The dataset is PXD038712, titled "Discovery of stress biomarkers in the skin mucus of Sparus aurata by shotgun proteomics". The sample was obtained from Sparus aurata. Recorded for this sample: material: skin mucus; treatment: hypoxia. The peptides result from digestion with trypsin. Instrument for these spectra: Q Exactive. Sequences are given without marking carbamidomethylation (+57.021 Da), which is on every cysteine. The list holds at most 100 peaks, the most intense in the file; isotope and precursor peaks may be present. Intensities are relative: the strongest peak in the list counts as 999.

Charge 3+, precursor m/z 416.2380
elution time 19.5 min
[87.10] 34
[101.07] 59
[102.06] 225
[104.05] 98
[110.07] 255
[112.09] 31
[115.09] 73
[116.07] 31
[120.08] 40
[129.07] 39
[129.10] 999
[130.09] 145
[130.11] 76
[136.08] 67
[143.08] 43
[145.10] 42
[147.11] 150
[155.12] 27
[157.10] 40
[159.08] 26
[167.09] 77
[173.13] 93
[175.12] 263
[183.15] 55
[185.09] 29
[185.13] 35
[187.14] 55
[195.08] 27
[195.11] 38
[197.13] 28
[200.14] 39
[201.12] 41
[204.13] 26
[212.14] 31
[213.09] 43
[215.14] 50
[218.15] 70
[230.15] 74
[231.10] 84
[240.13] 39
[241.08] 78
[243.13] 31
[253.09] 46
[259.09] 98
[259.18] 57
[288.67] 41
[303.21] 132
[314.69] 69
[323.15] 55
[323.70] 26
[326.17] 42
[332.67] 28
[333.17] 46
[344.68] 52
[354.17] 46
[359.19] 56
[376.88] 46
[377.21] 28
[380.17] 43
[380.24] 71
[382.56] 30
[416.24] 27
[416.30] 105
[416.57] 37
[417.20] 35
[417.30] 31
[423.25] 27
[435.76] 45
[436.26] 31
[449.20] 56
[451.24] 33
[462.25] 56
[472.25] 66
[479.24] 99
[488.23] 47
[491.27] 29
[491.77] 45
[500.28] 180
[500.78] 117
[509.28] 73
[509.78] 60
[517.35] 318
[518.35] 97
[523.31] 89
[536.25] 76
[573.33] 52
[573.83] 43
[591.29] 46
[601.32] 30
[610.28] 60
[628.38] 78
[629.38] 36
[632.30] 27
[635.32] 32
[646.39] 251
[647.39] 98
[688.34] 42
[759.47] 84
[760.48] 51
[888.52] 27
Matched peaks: 175.12 y1 +R, 303.21 y2 +K, 517.35 y4 +TL, 259.18 y4++, 646.39 y5 +E, 323.70 y5++, 759.47 y6 +I, 380.24 y6++, 888.52 y7 +E, 509.28 y8++ +E, 573.33 y9++ +K, 382.56 y9+++, 230.15 b2 +TK, 359.19 b3 +E, 488.23 b4 +E, 601.32 b5 +I, 200.14 y3-NH3++, 628.38 y5-H2O, 314.69 y5-H2O++, 435.76 y7-H2O++, 500.28 y8-H2O++, 212.14 b2-H2O, 416.24 p+++, 102.06 imm E, 112.09 imm R-NH3, 416.57 p+++ 13C, 436.26 y7-H2O++ 13C, 500.78 y8-H2O++ 13C, 509.78 y8++ 13C, 518.35 y4 13C, 573.83 y9++ 13C, 629.38 y5-H2O 13C, 647.39 y5 13C, 760.48 y6 13C
Likeliest peptide: TKEEIETLKR
P(correct): 0.99
Calculated monoisotopic mass: 1245.6929 Da
Precursor error: -0.6 ppm
Bonds covered: 8 of 9
Protein match: Periplakin (PPL, A0A671V0I1)
Residues: 1305-1314
Order not shown by the fragments: T7-L8